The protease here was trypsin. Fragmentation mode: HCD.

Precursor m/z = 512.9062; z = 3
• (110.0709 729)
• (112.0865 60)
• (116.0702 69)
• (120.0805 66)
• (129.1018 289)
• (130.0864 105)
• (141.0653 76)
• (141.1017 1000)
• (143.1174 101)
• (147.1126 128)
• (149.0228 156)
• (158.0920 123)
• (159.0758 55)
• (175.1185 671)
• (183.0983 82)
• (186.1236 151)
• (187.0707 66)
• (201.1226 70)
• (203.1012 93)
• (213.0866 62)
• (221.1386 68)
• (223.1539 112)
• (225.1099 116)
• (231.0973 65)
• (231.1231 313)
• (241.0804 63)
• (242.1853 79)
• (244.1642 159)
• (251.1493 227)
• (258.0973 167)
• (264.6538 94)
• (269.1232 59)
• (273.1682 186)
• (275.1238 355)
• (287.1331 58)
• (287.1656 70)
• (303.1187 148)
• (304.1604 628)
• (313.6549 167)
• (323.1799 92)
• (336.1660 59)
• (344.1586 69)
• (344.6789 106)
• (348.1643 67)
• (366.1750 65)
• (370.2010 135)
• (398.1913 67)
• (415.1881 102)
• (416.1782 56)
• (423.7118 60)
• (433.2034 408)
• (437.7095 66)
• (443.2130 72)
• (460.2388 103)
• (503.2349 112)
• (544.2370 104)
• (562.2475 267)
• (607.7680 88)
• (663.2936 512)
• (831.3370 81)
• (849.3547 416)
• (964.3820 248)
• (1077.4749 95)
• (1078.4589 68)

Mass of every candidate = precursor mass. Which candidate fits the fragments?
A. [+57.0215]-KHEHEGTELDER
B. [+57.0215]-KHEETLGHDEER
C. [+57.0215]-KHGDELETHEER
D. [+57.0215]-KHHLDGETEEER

Best fit: D
Matching the b and y ions to the spectrum gives 5 for A, 6 for B, 6 for C and 15 for D.

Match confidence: 0.85
Explained peaks:
  110.0709 Imm-H
  175.1185 y(1)
  304.1604 y(2)
  663.2936 y(5)
  849.3547 y(7)
  433.2034 y(3)
  275.1238 int HH
  562.2475 y(4)
  964.3820 y(8)
  251.1493 int HL
  186.1236 b(1)
  158.0920 y(1)-NH3
  503.2349 int HHLD
  223.1539 int HL-CO
  344.6789 b(5)++
  544.2370 y(4)-H2O
  460.2388 b(3)
  415.1881 y(3)-H2O
  1077.4749 y(9)
  203.1012 int ET-CO
  323.1799 b(2)
  607.7680 y(10)++
  831.3370 y(7)-H2O
  443.2130 b(3)-NH3
  287.1656 b(4)++
  187.0707 int GE
  437.7095 b(7)++
  366.1750 int HLD
  231.0973 int ET
  213.0866 int ET-H2O
  112.0865 Imm-R-NH3
  336.1660 b(5)-NH3++
  287.1331 y(2)-NH3
  416.1782 y(3)-NH3
  159.0758 int GE-CO